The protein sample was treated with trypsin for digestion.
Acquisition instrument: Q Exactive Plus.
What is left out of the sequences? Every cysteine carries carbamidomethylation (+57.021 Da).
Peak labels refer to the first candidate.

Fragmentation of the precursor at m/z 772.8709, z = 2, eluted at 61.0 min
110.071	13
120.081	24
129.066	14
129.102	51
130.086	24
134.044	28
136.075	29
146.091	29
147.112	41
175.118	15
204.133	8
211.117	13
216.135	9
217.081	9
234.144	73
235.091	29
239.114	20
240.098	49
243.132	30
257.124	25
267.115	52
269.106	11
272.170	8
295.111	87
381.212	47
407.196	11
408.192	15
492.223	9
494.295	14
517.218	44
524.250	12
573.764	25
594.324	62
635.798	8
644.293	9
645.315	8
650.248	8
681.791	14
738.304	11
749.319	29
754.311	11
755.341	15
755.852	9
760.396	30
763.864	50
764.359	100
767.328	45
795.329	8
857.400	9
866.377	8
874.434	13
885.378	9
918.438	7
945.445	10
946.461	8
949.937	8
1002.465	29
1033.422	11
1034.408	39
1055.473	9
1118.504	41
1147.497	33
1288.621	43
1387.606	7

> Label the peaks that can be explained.
y(1) +K: 147.112
y(2) +S: 234.144
y(3) +F: 381.212
y(4) +L: 494.295
y(6) +HE: 760.396
y(7) +N: 874.434
y(9) +DE: 1118.504
y(11) +GL: 1288.621
b(2) +QQ: 257.124
y(1)-H2O: 129.102
y(1)-NH3: 130.086
y(2)-H2O: 216.135
y(11)-H2O 2+: 635.798
b(2)-H2O: 239.114
b(2)-NH3: 240.098
b(7)-H2O: 767.328
b(9)-H2O: 1033.422
b(9)-NH3: 1034.408
b(9)-H2O 2+: 517.218
b(10)-NH3: 1147.497
b(10)-H2O 2+: 573.764
precursor-H2O 2+: 763.864
precursor-NH3 2+: 764.359
EL internal: 243.132
Imm-H: 110.071
Imm-F: 120.081

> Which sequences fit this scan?
QQGLDENHELFSK, probability 0.99

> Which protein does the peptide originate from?
Isoform 1 of Gamma-adducin (Add3, Q9QYB5-2), residues 573 to 585 (not unique: other genes encoding it, 3).